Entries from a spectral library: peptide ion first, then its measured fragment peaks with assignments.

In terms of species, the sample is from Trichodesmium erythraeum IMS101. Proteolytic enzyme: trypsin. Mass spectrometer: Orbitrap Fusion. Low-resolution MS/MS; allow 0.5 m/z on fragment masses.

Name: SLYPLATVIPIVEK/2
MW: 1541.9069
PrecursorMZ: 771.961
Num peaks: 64
136.1 81 immonium Y
141.1 12
171.2 14
173.1 27 a2
183.2 29 b2-18
185.1 19
199.2 15
201.1 20 b2
211.2 20
213.0 15
226.1 16
240.1 14
242.0 14
258.1 24 y2-18
261.1 12
272.1 16
276.1 15 y2
282.1 24
283.0 16
296.1 14
338.2 15
346.3 14
365.1 15
375.2 24 y3
411.2 19
416.2 12
464.2 16
470.2 13 y4-18
482.3 16
499.2 13
514.5 20
552.2 27
567.4 16 y5-18
570.3 13
575.1 15
577.2 15
585.4 100 y5
586.3 21 y5 isotope
590.3 15
593.3 12
595.4 12
603.6 16
612.4 12
613.3 12
628.8 12
639.3 14
666.2 13
698.4 21 y6
699.5 14
724.2 12
735.3 12
776.1 17
783.4 13
797.5 13 y7
809.5 21
869.3 16
898.5 25 y8
969.6 30 y9
970.5 25
1032.4 16
1082.7 14 y10
1083.6 13
1179.7 30 y11
1180.7 15 y11 isotope
Confidence in the match: 99%